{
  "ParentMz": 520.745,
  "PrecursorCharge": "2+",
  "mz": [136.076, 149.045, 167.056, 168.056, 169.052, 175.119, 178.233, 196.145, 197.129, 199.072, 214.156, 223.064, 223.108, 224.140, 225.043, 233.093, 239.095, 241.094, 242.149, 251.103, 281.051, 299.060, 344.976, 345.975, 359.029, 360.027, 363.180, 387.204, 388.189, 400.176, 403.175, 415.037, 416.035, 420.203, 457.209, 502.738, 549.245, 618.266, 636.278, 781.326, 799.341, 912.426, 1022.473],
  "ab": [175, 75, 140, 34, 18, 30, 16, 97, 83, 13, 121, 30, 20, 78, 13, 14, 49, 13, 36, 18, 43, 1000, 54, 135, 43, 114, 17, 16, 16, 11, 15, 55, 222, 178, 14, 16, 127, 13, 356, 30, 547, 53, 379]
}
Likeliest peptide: QLYSEGGMR 99%
Formula: C43H69N13O15S; Calculated monoisotopic mass: 1039.4757 Da; Explained intensity: 41%; Cleavages seen: 7 of 8; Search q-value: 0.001; From protein: Congested-like trachea protein (LOC113497194, A0A7E5VVQ7); Order not fixed by the main ion series: G7-M8
Assignments: imm. Y = 136.076, y1 = 175.119, a2 = 214.156, int YS-28 = 223.108, b2-18 = 224.140, int YS-18 = 233.093, b2 = 242.149, int YS = 251.103, y3 = 363.180, b3-18 = 387.204, b3-17 = 388.189, y7^2 = 400.176, y4-17 = 403.175, y4 = 420.203, y5 = 549.245, y6-18 = 618.266, y6 = 636.278, y7-18 = 781.326, y7 = 799.341, y8 = 912.426

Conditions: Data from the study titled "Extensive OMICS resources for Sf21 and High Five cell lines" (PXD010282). Species in the dataset: Spodoptera frugiperda and Trichoplusia ni. Conditions of this sample: strain: High Five; material: cells; extract: tryptic peptides, high pH reversed-phase prefractionated; method: MaxQuant Andromeda peak list, HCD FTMS. The digesting enzyme was trypsin. Multiply charged fragments may be listed at their singly charged m/z, since the data were charge-deconvoluted.